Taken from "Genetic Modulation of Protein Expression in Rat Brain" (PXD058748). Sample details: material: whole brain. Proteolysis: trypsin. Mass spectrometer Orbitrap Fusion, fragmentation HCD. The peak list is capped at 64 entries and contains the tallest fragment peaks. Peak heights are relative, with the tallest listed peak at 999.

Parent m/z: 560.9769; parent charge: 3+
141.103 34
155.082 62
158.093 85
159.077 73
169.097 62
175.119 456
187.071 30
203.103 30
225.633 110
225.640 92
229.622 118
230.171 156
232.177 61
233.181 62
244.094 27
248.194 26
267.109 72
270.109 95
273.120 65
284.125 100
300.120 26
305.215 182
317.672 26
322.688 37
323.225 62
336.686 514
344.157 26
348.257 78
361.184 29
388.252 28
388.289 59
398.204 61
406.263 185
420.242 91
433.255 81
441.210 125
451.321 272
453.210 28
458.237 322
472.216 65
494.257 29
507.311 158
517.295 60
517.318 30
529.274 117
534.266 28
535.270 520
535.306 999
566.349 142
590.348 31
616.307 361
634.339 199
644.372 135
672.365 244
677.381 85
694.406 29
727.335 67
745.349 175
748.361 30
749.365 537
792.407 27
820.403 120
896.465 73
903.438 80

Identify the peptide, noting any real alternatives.
[TMTpro]-TEHLSDQDK[TMTpro] (confidence 0.99)

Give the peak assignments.
535.306 [b2], 336.686 [b3++], 451.321 [y1], 672.365 [b3], 406.263 [b1], 305.215 [whole tag], 507.311 [a2], 566.349 [y2], 644.372 [a3], 677.381 [y3-NH3], 896.465 [y5], 517.295 [b2-H2O], 494.257 [b6++], 694.406 [y3], 453.210 [internal HLSD], 792.407 [y4-NH3]

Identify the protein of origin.
Ankyrin repeat domain 13 family, member D (Predicted) (Ankrd13d, A6HYX0), residues 281 to 289.

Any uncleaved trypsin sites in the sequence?
Zero.

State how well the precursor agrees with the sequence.
The error is +6.7 ppm relative to the theoretical m/z of 560.9731.

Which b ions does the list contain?
b1, b2, b3 and b6.